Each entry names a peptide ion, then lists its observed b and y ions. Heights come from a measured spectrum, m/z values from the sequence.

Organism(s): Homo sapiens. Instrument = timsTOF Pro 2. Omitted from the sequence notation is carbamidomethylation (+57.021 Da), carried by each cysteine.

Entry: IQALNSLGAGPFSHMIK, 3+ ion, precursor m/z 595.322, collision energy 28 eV
313.187:624 = b3
458.739:791 = y8 2+
522.768:520 = y10 2+
615.328:500 = y5
627.346:958 = b6
679.848:645 = y13 2+
740.430:250 = b7
762.397:562 = y6
771.909:541 = y15 2+
797.452:999 = b8
859.449:479 = y7
916.471:208 = y8
987.508:458 = y9
1044.530:916 = y10
1157.614:208 = y11
1244.646:458 = y12
1358.688:437 = y13

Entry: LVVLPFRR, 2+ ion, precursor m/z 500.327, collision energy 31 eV
213.160:692 = b2
312.228:922 = b3
575.341:999 = y4
688.425:845 = y5
787.494:442 = y6

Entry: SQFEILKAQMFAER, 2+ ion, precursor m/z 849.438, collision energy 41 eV
363.166:999 = b3
492.209:200 = b4
605.293:759 = b5
781.366:220 = y6
917.509:440 = b8
980.498:839 = y8
1045.568:200 = b9
1093.582:200 = y9
1206.666:220 = y10
1335.709:519 = y11

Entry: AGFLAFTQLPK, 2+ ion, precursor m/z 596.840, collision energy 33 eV
276.134:407 = b3
357.250:601 = y3
485.308:97 = y4
586.356:388 = y5
733.424:271 = y6
804.461:611 = y7
917.545:999 = y8
1064.614:97 = y9

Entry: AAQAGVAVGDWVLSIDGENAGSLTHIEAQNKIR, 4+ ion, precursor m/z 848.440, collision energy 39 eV
271.140:796 = b3
342.177:172 = b4
365.222:156 = y6 2+
399.199:390 = b5
498.267:453 = b6
530.341:999 = y4
554.815:406 = y9 2+
569.304:172 = b7
605.339:328 = y10 2+
668.373:765 = b8
733.907:687 = y13 2+
769.426:593 = y14 2+
826.447:734 = y15 2+
840.421:437 = b10
858.479:156 = y7
890.969:156 = y16 2+
919.479:453 = y17 2+
976.993:937 = y18 2+
1026.500:531 = b11
1033.535:906 = y19 2+
1077.051:671 = y20 2+
1108.622:156 = y9
1125.569:703 = b12
1133.593:156 = y21 2+
1183.127:593 = y22 2+
1238.653:328 = b13
1322.754:328 = y11
1325.685:500 = b14
1362.191:156 = y25 2+
1411.725:624 = y26 2+
1447.244:406 = y27 2+